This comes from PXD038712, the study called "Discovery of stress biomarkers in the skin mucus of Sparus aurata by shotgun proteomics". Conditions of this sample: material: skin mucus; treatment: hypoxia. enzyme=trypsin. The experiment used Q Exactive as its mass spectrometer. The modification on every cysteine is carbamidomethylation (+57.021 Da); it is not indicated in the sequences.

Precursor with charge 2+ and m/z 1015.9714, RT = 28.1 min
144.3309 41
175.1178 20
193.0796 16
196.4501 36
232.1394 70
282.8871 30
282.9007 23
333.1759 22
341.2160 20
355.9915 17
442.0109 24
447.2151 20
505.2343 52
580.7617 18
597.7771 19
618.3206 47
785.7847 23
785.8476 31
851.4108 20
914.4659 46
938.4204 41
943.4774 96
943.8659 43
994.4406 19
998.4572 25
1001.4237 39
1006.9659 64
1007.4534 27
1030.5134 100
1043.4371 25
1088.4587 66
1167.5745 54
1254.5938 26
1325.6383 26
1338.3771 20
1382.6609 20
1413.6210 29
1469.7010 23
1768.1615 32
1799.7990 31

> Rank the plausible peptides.
* VGGSSSSSGASHSPEVLGTDGR 99%

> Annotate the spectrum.
y1 (175.1178), y2 (232.1394), y5 (505.2343), y6 (618.3206), y9 (943.4774), b12 (1001.4237), precursor-H2O++ (1006.9659), precursor-NH3++ (1007.4534), y10 (1030.5134), b13 (1088.4587), y11 (1167.5745), y12 (1254.5938), y13 (1325.6383), y14 (1382.6609), b16 (1413.6210), y15 (1469.7010), b20 (1799.7990)

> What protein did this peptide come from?
Ig-like domain-containing protein (A0A671VD15), residues 163 to 184; it is shared, with other genes numbering 1.

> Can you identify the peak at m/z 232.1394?
m/z 232.1394 is identified as y2, representing the last 2 residues (GR), charge 1+.

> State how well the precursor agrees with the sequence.
m/z calculated: 1015.9723. Resulting error: -0.9 ppm.

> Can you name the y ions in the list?
y1, y2, y5, y6, y9, y10, y11, y12, y13, y14 and y15.